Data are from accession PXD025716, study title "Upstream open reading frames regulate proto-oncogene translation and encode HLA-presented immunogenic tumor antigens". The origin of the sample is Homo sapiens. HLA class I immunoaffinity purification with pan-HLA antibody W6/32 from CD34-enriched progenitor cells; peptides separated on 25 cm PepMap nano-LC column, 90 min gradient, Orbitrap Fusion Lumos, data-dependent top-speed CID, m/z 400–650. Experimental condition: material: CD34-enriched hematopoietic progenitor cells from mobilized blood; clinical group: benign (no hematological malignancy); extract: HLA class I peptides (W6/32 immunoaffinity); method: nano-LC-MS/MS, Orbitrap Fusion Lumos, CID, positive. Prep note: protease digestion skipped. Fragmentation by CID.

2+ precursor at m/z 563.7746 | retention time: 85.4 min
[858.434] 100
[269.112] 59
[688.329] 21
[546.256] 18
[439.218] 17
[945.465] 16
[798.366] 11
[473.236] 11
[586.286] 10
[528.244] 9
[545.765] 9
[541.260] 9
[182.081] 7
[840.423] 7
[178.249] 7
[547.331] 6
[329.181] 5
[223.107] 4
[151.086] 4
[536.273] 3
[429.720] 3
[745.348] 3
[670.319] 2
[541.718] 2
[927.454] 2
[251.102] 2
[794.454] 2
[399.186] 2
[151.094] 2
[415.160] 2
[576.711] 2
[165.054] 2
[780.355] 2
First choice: QSLPDFGISY
Reliability: confident
Could also be: none found
Modifications: none; Molecular formula: C52H75N11O17; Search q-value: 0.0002; Protein's organism: Homo sapiens; Residues whose order the peaks leave open: Q1-L3, P4-D5
Fragment assignments: 182.08 [y1], 251.10 [y2-18], 269.11 [y2], 329.18 [b3], 439.22 [y4], 473.24 [int(LPDF)], 541.26 [b5], 586.29 [y5], 670.32 [b6-18], 688.33 [b6], 745.35 [b7], 780.36 [y7-18], 798.37 [y7], 840.42 [b8-18], 858.43 [b8], 927.45 [b9-18], 945.47 [b9]